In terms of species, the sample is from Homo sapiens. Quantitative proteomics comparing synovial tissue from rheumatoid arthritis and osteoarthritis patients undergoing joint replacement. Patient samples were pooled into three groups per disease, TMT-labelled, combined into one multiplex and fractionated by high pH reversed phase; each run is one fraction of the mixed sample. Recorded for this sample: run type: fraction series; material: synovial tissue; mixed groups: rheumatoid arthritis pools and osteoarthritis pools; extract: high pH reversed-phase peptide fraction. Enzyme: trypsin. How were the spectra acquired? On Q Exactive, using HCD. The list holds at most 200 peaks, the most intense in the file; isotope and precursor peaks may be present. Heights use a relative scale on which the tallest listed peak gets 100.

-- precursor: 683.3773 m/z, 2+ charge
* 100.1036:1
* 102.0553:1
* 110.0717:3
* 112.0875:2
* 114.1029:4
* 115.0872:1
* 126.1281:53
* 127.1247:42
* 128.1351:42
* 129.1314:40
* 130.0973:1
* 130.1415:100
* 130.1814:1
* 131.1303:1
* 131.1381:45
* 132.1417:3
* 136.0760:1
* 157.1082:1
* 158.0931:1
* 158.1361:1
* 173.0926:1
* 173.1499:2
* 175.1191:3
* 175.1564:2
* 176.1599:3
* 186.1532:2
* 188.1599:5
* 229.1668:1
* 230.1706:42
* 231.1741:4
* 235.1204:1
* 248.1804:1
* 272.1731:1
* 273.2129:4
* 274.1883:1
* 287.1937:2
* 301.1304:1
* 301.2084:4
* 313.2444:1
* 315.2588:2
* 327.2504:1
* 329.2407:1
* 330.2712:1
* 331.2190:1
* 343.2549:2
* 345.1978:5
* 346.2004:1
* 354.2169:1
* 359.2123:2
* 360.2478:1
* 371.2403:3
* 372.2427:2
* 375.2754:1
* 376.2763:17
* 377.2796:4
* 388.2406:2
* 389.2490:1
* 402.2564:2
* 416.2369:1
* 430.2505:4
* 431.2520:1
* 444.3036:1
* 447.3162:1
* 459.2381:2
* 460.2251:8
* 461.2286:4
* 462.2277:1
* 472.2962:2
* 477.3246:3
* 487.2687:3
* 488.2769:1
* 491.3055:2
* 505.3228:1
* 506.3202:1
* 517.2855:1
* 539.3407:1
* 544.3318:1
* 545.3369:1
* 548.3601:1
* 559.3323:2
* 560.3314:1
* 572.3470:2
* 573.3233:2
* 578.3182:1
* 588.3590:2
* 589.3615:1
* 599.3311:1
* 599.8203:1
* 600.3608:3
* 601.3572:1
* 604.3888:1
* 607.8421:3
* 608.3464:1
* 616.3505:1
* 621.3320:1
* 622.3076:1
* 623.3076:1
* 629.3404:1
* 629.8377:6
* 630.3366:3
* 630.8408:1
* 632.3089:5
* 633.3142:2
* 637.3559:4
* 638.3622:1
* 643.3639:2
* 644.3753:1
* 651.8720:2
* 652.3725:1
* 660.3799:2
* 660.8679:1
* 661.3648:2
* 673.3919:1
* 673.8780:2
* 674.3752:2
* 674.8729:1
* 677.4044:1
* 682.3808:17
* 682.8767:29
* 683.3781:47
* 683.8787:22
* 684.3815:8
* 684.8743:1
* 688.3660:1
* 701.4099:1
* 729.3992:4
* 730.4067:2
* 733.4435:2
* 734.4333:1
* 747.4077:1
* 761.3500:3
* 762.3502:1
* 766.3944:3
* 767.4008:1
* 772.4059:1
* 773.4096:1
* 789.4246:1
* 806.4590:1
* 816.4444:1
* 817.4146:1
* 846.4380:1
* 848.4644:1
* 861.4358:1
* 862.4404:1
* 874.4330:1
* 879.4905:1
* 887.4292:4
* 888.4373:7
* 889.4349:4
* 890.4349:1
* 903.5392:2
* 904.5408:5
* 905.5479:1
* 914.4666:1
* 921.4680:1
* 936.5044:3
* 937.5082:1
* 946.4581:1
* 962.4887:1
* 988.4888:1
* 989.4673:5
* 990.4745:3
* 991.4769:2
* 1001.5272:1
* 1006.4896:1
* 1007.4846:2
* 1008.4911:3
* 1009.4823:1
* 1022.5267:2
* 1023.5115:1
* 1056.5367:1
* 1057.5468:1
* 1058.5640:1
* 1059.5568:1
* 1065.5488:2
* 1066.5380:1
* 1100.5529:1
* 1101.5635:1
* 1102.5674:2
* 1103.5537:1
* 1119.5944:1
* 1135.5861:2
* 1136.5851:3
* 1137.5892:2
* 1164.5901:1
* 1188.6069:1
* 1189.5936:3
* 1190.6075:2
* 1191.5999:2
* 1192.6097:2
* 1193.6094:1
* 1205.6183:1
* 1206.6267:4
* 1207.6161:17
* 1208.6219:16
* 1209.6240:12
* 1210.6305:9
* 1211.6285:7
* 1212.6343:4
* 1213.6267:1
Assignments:
ion	m/z
tag reporter	130.1415
tag reporter	126.1281
precursor++	683.3781
tag reporter	131.1381
tag reporter	128.1351
cleaved tag	230.1706
tag reporter	127.1247
tag reporter	129.1314
precursor++ 13C	683.8787
y(1)	376.2763
precursor++ 13C2	684.3815
cleaved tag 13C	231.1741
b(1)	301.2084
a(1)	273.2129
b(5)	729.3992
b(2)	430.2505
y(3)	637.3559
y(1) 13C	377.2796
y(6)	936.5044
b(3)	487.2687
y(2)	477.3246
b(4)	600.3608
tag reporter 13C	132.1417
y(4)	766.3944
a(2)	402.2564
y(7)	1065.5488
precursor-H2O++	674.3752
b(5) 13C	730.4067
y(6) 13C	937.5082
b(2) 13C	431.2520
precursor-H2O++ 13C	674.8729
y(5)	879.4905
y(3) 13C	638.3622
a(5)	701.4099
tag reporter	131.1303
y(4) 13C	767.4008
E immonium	102.0553
b(3) 13C	488.2769
Peptide: (+229.16)-AEGLEC(+57.02)TK(+229.16)
Posterior probability: 99%
Elemental formula: C52[13C]8H102N12[15N]2O19S | Monoisotopic mass: 1364.7375 Da | Matched intensity: 59% | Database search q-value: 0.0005 | Protein's organism: Homo sapiens | Order not shown by the fragments: none
Probably co-isolated: (+229.16)-ITDEEATK(+229.16) [z=2] - b(2) 444.3036, y(3) 548.3601, b(3) 559.3323, y(4) 677.4044, b(5) 817.4146, y(7) 1022.5267